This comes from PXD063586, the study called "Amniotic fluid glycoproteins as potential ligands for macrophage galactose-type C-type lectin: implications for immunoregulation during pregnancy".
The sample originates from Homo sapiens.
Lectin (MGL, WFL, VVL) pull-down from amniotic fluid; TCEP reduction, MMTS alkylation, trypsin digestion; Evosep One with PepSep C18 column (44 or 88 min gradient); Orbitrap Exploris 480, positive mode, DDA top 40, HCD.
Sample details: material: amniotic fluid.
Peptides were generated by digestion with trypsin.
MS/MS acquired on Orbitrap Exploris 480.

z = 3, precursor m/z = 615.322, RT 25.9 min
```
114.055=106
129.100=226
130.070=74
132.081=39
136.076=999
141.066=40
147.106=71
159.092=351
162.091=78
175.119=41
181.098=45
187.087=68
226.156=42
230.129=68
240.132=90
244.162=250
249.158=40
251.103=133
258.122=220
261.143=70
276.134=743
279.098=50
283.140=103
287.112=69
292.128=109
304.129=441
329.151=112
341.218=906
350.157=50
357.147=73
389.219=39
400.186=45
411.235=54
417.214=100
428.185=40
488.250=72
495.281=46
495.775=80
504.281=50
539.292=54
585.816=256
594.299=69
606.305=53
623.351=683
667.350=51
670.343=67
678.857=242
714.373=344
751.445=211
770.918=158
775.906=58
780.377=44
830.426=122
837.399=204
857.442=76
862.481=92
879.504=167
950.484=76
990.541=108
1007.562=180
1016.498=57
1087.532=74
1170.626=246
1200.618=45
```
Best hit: [Delta:H(2)C(2)]-NYLAWYQQKPGQPPK
Estimated confidence: 80%
Could also be: something else, 20%
Neutral mass: 1842.944 Da
Fragment ions:
immonium Y 136.076
b1 141.066
immonium W 159.092
y2-H2O 226.156
int(AW-CO) 230.129
y2 244.162
int(AW) 258.122
a2 276.134
int(PGQ) 283.140
int(YQ) 292.128
b2 304.129
y3 341.218
a3 389.219
b3-NH3 400.186
int(QKPG) 411.235
b3 417.214
b4 488.250
y9-NH3++ 495.775
y9++ 504.281
y10++ 585.816
y6 623.351
y11-NH3++ 670.343
y11++ 678.857
y12++ 714.373
y7 751.445
y13++ 770.918
b6 837.399
y8-NH3 862.481
y8 879.504
y9-NH3 990.541
y9 1007.562
y10 1170.626